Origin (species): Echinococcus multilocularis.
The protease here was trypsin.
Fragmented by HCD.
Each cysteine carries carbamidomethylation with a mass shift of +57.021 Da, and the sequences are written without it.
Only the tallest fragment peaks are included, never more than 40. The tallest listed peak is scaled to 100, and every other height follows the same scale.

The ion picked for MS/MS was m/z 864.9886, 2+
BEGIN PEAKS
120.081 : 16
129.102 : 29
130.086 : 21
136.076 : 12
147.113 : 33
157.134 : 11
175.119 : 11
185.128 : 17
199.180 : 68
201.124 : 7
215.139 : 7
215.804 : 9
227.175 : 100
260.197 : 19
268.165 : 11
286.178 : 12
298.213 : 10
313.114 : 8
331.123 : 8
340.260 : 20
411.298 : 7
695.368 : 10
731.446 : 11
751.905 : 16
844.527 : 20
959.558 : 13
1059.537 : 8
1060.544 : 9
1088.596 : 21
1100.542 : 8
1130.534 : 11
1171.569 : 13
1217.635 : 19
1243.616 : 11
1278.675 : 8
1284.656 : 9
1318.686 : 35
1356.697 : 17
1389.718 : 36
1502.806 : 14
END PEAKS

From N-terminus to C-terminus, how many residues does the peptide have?
It has 15 residues.

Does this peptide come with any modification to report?
No, none to report.

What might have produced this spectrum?
LLIATEEDLSRDILK (confidence 99%)

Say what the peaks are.
  129.102 y1-H2O
  130.086 y1-NH3
  147.113 y1
  157.134 internal IA-CO
  185.128 internal IA
  199.180 a2
  201.124 internal LS
  227.175 b2
  260.197 y2
  268.165 internal IAT-H2O
  286.178 internal IAT
  298.213 internal LIA
  340.260 b3
  411.298 b4
  695.368 y12²⁺
  731.446 y6
  751.905 y13²⁺
  844.527 y7
  959.558 y8
  1088.596 y9
  1217.635 y10
  1318.686 y11
  1356.697 b12
  1389.718 y12
  1502.806 y13

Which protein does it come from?
Zinc finger protein ZPR1 (EmuJ_001174200, A0A068XU65), residues 293 to 307.

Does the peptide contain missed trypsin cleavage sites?
missed=1; after R11.